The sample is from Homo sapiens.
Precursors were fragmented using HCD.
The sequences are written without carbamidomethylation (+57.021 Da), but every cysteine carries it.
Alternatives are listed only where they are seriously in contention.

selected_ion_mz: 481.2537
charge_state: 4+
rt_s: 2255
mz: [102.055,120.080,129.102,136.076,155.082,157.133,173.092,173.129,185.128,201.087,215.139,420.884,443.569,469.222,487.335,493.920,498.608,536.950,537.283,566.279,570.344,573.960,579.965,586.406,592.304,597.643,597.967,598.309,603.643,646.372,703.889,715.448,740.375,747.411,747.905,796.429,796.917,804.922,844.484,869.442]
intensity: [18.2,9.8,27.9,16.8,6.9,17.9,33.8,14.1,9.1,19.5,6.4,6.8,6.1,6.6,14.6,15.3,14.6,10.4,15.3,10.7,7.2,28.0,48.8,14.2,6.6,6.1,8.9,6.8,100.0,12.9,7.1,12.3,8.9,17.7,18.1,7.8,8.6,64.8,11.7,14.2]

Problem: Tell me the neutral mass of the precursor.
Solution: By the relation M = (m/z − 1.00728) × 4, M is 1920.986 Da.

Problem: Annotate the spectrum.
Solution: 487.335 [y4], 586.406 [y5], 715.448 [y6], 844.484 [y7], 646.372 [y10++], 703.889 [y11++], 747.411 [y12++], 498.608 [y12+++], 804.922 [y13++], 536.950 [y13+++], 869.442 [y14++], 579.965 [y14+++], 603.643 [y15+++], 185.128 [b2], 597.643 [b15+++], 157.133 [a2], 173.092 [AE-CO internal], 201.087 [AE internal], 102.055 [imm(E)], 136.076 [imm(Y)], 537.283 [y13+++ iso1]

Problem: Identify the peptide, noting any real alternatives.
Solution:
#1 IAEDSDRKYEEVARKL (prob. 99%)

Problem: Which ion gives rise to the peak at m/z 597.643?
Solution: That peak, m/z 597.643, is b15+++: the first 15 residues (IAEDSDRKYEEVARK), charge 3+.

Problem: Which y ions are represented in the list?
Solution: y4, y5, y6, y7, y10, y11, y12, y13, y14 and y15.

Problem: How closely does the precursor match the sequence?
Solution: The error is -2.5 ppm relative to the theoretical m/z of 481.2549.